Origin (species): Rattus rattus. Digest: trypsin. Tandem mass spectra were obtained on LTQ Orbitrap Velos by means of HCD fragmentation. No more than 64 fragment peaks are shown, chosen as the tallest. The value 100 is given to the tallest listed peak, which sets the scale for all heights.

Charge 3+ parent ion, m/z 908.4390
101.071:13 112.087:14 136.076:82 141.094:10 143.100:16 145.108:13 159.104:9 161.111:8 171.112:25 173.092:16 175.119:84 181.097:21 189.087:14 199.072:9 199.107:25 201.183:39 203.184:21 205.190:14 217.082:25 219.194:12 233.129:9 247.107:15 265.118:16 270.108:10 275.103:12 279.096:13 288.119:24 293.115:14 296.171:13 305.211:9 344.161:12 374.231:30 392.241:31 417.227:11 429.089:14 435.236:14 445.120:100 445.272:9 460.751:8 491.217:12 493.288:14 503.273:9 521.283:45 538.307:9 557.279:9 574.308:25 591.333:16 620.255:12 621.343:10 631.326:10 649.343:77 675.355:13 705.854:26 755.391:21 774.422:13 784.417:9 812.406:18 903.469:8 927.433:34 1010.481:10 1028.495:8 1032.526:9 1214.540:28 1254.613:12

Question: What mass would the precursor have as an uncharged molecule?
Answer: Mass (neutral) 2722.295 Da, computed as (m/z − 1.00728) × 3.

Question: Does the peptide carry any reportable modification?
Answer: Yes, modified as follows: an iTRAQ 8-plex tag on the N-terminus.

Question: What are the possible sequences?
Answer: [+304.2054]-SEQYDTADVPTYEEVTPYRR (prob. 0.99)

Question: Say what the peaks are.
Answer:
m/z 101.071: imm(Q)
m/z 112.087: imm(R-NH3)
m/z 136.076: imm(Y)
m/z 171.112: int PT-CO
m/z 173.092: int TA
m/z 175.119: y1
m/z 181.097: int PT-H2O
m/z 189.087: int DT-CO
m/z 199.072: int DT-H2O
m/z 199.107: int PT
m/z 217.082: int DT
m/z 247.107: int TY-H2O
m/z 265.118: int TY
m/z 270.108: int DTA-H2O
m/z 275.103: int YE-H2O
m/z 279.096: int YD
m/z 288.119: int DTA
m/z 293.115: int YE
m/z 296.171: y4^2+
m/z 305.211: cleaved tag
m/z 392.241: b1
m/z 417.227: int PYR
m/z 460.751: y7^2+
m/z 491.217: int PTYE
m/z 493.288: a2
m/z 503.273: b2-H2O
m/z 521.283: b2
m/z 574.308: y4-NH3
m/z 591.333: y4
m/z 620.255: int PTYEE
m/z 621.343: a3
m/z 631.326: b3-H2O
m/z 649.343: b3
m/z 675.355: y5-NH3
m/z 705.854: y11^2+
m/z 755.391: y12^2+
m/z 774.422: y6-NH3
m/z 784.417: a4
m/z 812.406: b4
m/z 903.469: y7-NH3
m/z 927.433: b5
m/z 1010.481: b6-H2O
m/z 1028.495: b6
m/z 1032.526: y8-NH3
m/z 1214.540: b8

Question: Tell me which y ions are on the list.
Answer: y1, y4, y7, y11 and y12.

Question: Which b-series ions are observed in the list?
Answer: b1, b2, b3, b4, b5, b6 and b8.

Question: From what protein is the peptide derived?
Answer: MAGUK p55 subfamily member 7 (Mpp7, Q5U2Y3, Rattus norvegicus), residues 343 to 362.